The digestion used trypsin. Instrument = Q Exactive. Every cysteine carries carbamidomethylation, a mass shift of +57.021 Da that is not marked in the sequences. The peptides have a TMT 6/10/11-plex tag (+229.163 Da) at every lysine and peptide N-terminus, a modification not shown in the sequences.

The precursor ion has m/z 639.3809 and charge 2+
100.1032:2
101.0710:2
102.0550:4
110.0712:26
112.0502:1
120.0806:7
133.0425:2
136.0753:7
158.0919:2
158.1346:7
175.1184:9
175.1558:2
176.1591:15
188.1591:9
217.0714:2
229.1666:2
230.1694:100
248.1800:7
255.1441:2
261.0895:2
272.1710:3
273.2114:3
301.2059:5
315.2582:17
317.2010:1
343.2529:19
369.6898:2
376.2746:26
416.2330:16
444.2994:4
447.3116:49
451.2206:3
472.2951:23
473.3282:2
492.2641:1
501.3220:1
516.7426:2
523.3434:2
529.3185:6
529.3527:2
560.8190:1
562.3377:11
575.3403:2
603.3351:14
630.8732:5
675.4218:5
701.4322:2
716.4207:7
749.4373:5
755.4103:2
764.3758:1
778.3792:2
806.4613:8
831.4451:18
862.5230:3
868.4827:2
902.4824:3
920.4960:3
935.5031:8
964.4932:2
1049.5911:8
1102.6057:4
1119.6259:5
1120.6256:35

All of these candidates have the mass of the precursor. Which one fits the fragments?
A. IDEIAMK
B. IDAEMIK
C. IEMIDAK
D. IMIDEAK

C, that is, IEMIDAK.

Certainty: very strong
Assigned peaks: cleaved tag (230.1694), y2+ (447.3116), y1+ (376.2746), b2+ (472.2951), b1+ (343.2529), b5+ (831.4451), a1+ (315.2582), b3+ (603.3351), y3+ (562.3377), y6+ (935.5031), y5+ (806.4613), b4+ (716.4207), y4+ (675.4218), a2+ (444.2994), imm. E (102.0550), b6+ (902.4824), a3+ (575.3403)